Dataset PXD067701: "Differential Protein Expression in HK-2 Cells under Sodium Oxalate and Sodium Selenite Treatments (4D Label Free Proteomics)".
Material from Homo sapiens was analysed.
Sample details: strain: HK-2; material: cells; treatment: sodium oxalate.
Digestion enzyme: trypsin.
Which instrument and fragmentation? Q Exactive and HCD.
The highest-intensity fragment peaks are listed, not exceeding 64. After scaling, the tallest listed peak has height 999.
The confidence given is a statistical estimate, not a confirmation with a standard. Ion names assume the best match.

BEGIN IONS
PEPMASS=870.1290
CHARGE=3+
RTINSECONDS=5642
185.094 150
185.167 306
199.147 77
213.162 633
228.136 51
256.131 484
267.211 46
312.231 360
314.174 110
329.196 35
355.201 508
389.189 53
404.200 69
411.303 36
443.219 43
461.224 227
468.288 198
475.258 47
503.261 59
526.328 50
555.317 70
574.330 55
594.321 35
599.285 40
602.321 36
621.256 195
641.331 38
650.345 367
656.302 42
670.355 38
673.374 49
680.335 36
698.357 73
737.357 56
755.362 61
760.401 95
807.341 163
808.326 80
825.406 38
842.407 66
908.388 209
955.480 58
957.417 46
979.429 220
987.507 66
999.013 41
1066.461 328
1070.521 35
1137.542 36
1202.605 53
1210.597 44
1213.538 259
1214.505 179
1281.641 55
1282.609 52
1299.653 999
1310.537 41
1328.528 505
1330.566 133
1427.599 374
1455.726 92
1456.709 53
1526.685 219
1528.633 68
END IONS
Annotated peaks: b2 at 185.09, a3 at 228.14, b3 at 256.13, y3 at 329.20, b4 at 355.20, b5 at 468.29, y5 at 503.26, b6 at 555.32, b7-H2O at 594.32, y6 at 602.32, y15-H2O²⁺ at 641.33, y15²⁺ at 650.35, y7 at 673.37, y8 at 760.40, y11 at 987.51, y24²⁺ at 999.01, y14 at 1202.61, b15 at 1210.60, y15-H2O at 1281.64, y15 at 1299.65, y17 at 1455.73
Top candidate: [+42.0106]-AAAVLSGPSAGSAAGVPGGTGGLSAVSSGPR (prob. 99%)
Precursor mass error: +15.3 ppm | Explained intensity: 38% | Bond coverage: 16 of 30 | Measured neutral mass: 2607.365 Da | Order not shown by the fragments: A1-A2, P8-A14, G18-T20, G21-L23, G29-R31
Probable second peptide in the scan: LVVVDFSATWC[+57.0215]GPC[+57.0215]K/2 at m/z 869.93, with b2 at 213.16, b3 at 312.23, y3 at 404.20, b4 at 411.30, y4 at 461.22, b5 at 526.33, y5 at 621.26, y7 at 908.39, y13 at 1526.69